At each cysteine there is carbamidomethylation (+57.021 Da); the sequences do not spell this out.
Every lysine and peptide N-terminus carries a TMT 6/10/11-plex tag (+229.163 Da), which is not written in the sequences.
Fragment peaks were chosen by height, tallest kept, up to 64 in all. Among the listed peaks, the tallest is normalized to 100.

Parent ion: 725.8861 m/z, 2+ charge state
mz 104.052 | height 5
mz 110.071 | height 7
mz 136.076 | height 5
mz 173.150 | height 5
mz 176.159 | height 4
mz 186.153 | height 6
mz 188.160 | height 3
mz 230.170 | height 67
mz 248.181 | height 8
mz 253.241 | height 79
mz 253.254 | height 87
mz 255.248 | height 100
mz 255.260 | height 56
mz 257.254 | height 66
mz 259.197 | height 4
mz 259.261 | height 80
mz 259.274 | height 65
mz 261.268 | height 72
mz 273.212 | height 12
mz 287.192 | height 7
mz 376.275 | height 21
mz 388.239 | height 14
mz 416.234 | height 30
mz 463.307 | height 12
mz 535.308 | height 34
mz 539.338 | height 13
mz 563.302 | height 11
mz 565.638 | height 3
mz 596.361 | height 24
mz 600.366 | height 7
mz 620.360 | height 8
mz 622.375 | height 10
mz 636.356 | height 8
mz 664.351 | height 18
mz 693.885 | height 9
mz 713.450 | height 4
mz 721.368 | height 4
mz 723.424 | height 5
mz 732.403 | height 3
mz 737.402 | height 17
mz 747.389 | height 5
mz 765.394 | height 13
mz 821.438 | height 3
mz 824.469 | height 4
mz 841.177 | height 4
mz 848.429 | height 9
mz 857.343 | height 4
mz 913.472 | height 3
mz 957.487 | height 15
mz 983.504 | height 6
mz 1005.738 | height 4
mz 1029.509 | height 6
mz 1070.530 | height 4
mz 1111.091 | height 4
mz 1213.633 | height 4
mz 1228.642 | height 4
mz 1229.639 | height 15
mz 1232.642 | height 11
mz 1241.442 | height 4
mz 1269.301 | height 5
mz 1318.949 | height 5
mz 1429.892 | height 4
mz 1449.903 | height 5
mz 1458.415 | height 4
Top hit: GEFTTM(ox)YK
Confidence in the match: 99%
Elemental formula: C60[13C]8H105N11[15N]2O19S | Calculated monoisotopic mass: 1449.7579 Da | Mass error: -0.2 ppm | Share of listed intensity explained: 27% | Bonds covered: 7 of 7 | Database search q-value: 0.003 | Protein match: NADH dehydrogenase [ubiquinone] 1 alpha subcomplex subunit 11 (MGAL_10B031310, A0A8B6EXL9) | Species: Mytilus galloprovincialis | Measured neutral mass: 1449.758 Da | Order taken from the database: none
Peak identities:
mz 104.052 | height 5 | ann immonium M
mz 110.071 | height 7 | ann unassigned
mz 136.076 | height 5 | ann immonium Y
mz 173.150 | height 5 | ann unassigned
mz 176.159 | height 4 | ann unassigned
mz 186.153 | height 6 | ann unassigned
mz 188.160 | height 3 | ann unassigned
mz 230.170 | height 67 | ann whole tag
mz 248.181 | height 8 | ann unassigned
mz 253.241 | height 79 | ann unassigned
mz 253.254 | height 87 | ann unassigned
mz 255.248 | height 100 | ann unassigned
mz 255.260 | height 56 | ann unassigned
mz 257.254 | height 66 | ann unassigned
mz 259.197 | height 4 | ann a1
mz 259.261 | height 80 | ann unassigned
mz 259.274 | height 65 | ann unassigned
mz 261.268 | height 72 | ann unassigned
mz 273.212 | height 12 | ann unassigned
mz 287.192 | height 7 | ann b1
mz 376.275 | height 21 | ann y1
mz 388.239 | height 14 | ann a2
mz 416.234 | height 30 | ann b2
mz 463.307 | height 12 | ann unassigned
mz 535.308 | height 34 | ann a3
mz 539.338 | height 13 | ann y2
mz 563.302 | height 11 | ann b3
mz 565.638 | height 3 | ann unassigned
mz 596.361 | height 24 | ann unassigned
mz 600.366 | height 7 | ann unassigned
mz 620.360 | height 8 | ann unassigned
mz 622.375 | height 10 | ann y3-CH4SO
mz 636.356 | height 8 | ann a4
mz 664.351 | height 18 | ann b4
mz 693.885 | height 9 | ann precursor-CH4SO++
mz 713.450 | height 4 | ann unassigned
mz 721.368 | height 4 | ann unassigned
mz 723.424 | height 5 | ann y4-CH4SO
mz 732.403 | height 3 | ann unassigned
mz 737.402 | height 17 | ann a5
mz 747.389 | height 5 | ann b5-H2O
mz 765.394 | height 13 | ann b5
mz 821.438 | height 3 | ann unassigned
mz 824.469 | height 4 | ann y5-CH4SO
mz 841.177 | height 4 | ann unassigned
mz 848.429 | height 9 | ann b6-CH4SO
mz 857.343 | height 4 | ann unassigned
mz 913.472 | height 3 | ann unassigned
mz 957.487 | height 15 | ann unassigned
mz 983.504 | height 6 | ann unassigned
mz 1005.738 | height 4 | ann unassigned
mz 1029.509 | height 6 | ann unassigned
mz 1070.530 | height 4 | ann unassigned
mz 1111.091 | height 4 | ann unassigned
mz 1213.633 | height 4 | ann unassigned
mz 1228.642 | height 4 | ann unassigned
mz 1229.639 | height 15 | ann unassigned
mz 1232.642 | height 11 | ann unassigned
mz 1241.442 | height 4 | ann unassigned
mz 1269.301 | height 5 | ann unassigned
mz 1318.949 | height 5 | ann unassigned
mz 1429.892 | height 4 | ann unassigned
mz 1449.903 | height 5 | ann unassigned
mz 1458.415 | height 4 | ann unassigned

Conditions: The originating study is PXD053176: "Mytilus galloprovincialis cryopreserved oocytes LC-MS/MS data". The origin of the sample is Mytilus galloprovincialis. Conditions of this sample: material: oocytes; multiplexed conditions: seawater control, DMSO 1.5 M, ethylene glycol 1.5 M, each cryoprotectant with flash freezing or monitored slow freezing; fraction: 5. enzyme=trypsin. Acquisition was done on LTQ Orbitrap Elite.